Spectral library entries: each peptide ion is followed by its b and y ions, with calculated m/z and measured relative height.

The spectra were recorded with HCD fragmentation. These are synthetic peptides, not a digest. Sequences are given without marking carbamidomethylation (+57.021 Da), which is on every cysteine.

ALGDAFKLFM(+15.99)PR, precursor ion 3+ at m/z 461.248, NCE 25
175.119 1 y1
185.128 10 b2
242.150 1 b3
272.172 2 y2
283.641 1 y4^2
340.183 1 y5^2
357.177 1 b4
404.231 3 y6^2
419.207 1 y3
428.214 1 b5
477.765 3 y7^2
513.284 8 y8^2
566.276 6 y4
570.797 5 y9^2
575.282 1 b6
599.308 100 y10^2
655.850 10 y11^2
679.360 8 y5
703.377 1 b7
807.455 3 y6
816.461 1 b8
954.523 1 y7
1025.560 1 y8

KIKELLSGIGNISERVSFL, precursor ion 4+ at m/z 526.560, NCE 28
132.102 54 y1
242.186 3 b2
279.170 18 y2
363.250 3 b6^2
406.766 2 b7^2
419.227 6 y7^2
435.276 6 b8^2
451.942 5 b13^3
475.769 3 y8^2
491.818 14 b9^2
499.324 1 b4
520.329 11 b10^2
546.989 19 b15^3
577.351 100 b11^2
580.012 17 b16^3
609.023 49 b17^3
612.408 3 b5
621.372 7 y5
633.893 26 b12^2
646.354 5 y12^2
658.046 2 b18^3
677.409 2 b13^2
725.492 4 b6
750.414 30 y6
812.524 3 b7
819.981 2 b15^2
837.446 50 y7
869.545 8 b8
913.031 29 b17^2
950.531 2 y8
982.630 2 b9
1039.651 3 b10
1153.694 2 b11

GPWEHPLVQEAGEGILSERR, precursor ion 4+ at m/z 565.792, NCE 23
155.081 14 b2
166.114 3 y2^2
175.119 2 y1
341.161 5 b3
363.200 2 y10^3
406.214 1 y11^3
409.203 14 b7^2
415.746 10 y7^2
448.900 16 y12^3
458.737 23 b8^2
470.203 2 b4
480.267 3 y8^2
481.923 6 y13^3
508.778 45 y9^2
522.767 21 b9^2
544.296 52 y10^2
587.288 16 b10^2
597.655 12 y16^3
607.262 13 b5
608.818 76 y11^2
622.807 11 b11^2
640.669 18 y17^3
672.847 61 y12^2
702.696 100 y18^3
722.381 22 y13^2
817.399 10 b7
827.450 14 y15^2
916.468 17 b8
1044.526 2 b9